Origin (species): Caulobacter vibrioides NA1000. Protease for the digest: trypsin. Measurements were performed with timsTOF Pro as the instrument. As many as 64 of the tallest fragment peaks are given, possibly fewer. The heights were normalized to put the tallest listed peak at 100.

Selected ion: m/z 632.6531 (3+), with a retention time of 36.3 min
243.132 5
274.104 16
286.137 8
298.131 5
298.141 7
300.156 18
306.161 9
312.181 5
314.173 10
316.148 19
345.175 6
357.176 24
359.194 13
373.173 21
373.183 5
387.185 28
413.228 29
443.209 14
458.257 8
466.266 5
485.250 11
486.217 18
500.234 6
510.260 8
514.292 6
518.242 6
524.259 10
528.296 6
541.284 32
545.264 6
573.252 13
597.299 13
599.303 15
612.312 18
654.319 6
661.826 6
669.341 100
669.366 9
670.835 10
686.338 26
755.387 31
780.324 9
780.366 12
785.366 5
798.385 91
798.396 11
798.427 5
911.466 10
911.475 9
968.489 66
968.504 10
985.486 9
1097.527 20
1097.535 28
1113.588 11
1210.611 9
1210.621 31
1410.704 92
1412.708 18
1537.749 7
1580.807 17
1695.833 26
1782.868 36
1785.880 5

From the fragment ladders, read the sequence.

Converting the precursor at m/z 632.6531 (3+) to neutral mass gives 1894.937 Da.

The y series is read from the C-terminus and starts from water plus a proton (19.018):
y2 312.181: +293.163 = a gap, perhaps H + R
y3 413.228: +101.047 = T
y4 541.284: +128.056 = Q
y? 669.341: +128.057 = a gap, perhaps Q, or A + G
y? 798.385: +129.044 = E
y? 911.466: +113.081 = L/I
y? 968.489: +57.023 = G
y? 1097.535: +129.046 = E
y? 1210.621: +113.086 = L/I
y? 1410.704: +200.083 = a gap, perhaps A + E
y? 1580.807: +170.103 = a gap, perhaps A + V, or G + L/I
y? 1695.833: +115.026 = D
y? 1782.868: +87.035 = S
Delta mass, final y ion to intact peptide (MH+): 113.08 = L/I

The b-ion series, read from the N-terminus, with a start of 1.007 (one proton):
b? 316.148: +315.141 = a gap, perhaps E + W
b? 387.185: +71.037 = A
b? 686.338: +299.153 = a gap, perhaps L/I + W
b? 985.486: +299.148 = a gap, perhaps L/I + W

b 387.185 plus y 1410.704 differs from the neutral mass plus two protons by 99.06 = V

Reading, N- to C-terminus: LSDAV[200.083 Da]LEGLE[128.057 Da]QT[293.163 Da] (unresolved stretches are given as masses). Each L may be isoleucine.

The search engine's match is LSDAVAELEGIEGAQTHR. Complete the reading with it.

Gap 200.083 -> AE (200.080)
Gap 128.057 -> GA (128.059)
Gap 293.163 -> HR (293.160)
Whole peptide: calculated 1894.938 Da, measured 1894.937.

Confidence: very strong
Labelled peaks: SDA internal = 274.104, b3-18 = 298.141, VAE internal = 300.156, y2 = 312.181, AEL internal = 314.173, b3 = 316.148, DAVA internal = 357.176, a4 = 359.194, SDAV internal = 373.173, b4 = 387.185, y3 = 413.228, y4-17 = 524.259, y4 = 541.284, y11-17(2+) = 597.299, y12-17(2+) = 661.826, y6 = 669.341, b7 = 686.338, y14(2+) = 755.387, y7-18 = 780.366, y7 = 798.385, y8 = 911.466, y9 = 968.489, b10 = 985.486, y10 = 1097.535, y11 = 1210.621, y13 = 1410.704, y15 = 1580.807, y16 = 1695.833, y17 = 1782.868